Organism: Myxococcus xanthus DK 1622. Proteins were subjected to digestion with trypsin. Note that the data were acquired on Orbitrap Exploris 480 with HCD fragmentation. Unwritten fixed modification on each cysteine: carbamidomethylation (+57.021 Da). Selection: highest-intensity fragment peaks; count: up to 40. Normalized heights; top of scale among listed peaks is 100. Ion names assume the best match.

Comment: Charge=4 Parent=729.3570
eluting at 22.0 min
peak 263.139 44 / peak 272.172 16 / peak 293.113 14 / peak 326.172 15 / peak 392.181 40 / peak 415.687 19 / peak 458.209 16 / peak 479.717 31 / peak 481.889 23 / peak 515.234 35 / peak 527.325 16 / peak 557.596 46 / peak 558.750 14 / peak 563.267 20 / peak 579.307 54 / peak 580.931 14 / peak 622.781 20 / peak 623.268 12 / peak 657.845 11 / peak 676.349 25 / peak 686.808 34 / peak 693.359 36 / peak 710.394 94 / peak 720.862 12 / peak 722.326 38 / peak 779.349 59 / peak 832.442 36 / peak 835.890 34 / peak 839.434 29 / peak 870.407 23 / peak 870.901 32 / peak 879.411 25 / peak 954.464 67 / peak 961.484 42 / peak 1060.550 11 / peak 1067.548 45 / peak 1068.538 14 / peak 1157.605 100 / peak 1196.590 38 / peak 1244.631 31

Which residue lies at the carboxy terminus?
Lysine [K].

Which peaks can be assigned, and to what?
563.267 = y5; 676.349 = y6 +L; 832.442 = y8 +GV; 961.484 = y9 +E; 1060.550 = y10 +V; 1157.605 = y11 +P; 579.307 = y11(2+); 1244.631 = y12 +S; 415.687 = b9(2+); 479.717 = b10(2+) +Q; 515.234 = b11(2+) +A; 558.750 = b12(2+) +S; 622.781 = b13(2+) +Q; 686.808 = b14(2+) +Q; 458.209 = b14(3+); 722.326 = b15(2+) +A; 481.889 = b15(3+); 779.349 = b16(2+) +N; 835.890 = b17(2+) +L; 557.596 = b17(3+); 879.411 = b18(2+) +S; 870.407 = b18-H2O(2+); 870.901 = b18-NH3(2+); 326.172 = int. PVE

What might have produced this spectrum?
1) HAQHGGGGQQASQQANLSPVEGVLDTEAK: 0.99